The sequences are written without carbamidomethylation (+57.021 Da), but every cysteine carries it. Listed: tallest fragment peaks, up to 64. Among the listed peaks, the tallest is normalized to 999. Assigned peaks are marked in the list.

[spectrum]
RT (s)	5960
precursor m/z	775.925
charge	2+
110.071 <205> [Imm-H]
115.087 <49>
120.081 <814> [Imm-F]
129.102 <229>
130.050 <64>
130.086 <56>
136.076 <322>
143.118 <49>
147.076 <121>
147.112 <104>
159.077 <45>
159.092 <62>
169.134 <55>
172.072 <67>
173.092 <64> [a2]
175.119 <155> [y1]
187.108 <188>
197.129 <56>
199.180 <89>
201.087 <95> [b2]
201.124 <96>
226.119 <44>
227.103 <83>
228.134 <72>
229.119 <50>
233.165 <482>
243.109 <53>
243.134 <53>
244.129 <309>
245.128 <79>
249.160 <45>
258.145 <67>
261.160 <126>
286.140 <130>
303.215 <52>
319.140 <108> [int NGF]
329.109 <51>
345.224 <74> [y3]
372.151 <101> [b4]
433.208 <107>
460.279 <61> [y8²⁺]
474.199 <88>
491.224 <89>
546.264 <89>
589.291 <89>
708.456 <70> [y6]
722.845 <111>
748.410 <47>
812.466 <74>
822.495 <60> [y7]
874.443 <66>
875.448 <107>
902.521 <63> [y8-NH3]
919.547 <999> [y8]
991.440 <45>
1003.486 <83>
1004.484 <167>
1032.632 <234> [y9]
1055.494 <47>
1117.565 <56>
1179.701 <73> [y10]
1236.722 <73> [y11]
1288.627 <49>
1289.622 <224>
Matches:
1) AENGFLPNHLLGIR (very strong, 99%)
Modifications: none
Elemental formula: C70H111N21O19
Theoretical neutral mass: 1549.8365 Da
Bonds covered: 9 of 13
Taxon: Bos taurus
Peptide ends: one end was not made by the enzyme

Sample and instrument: Material from Bos taurus was analysed. Experimental condition: material: rod outer segment membranes. The peptides come from proteins digested with trypsin. Instrument and fragmentation method: Orbitrap Exploris 480, HCD.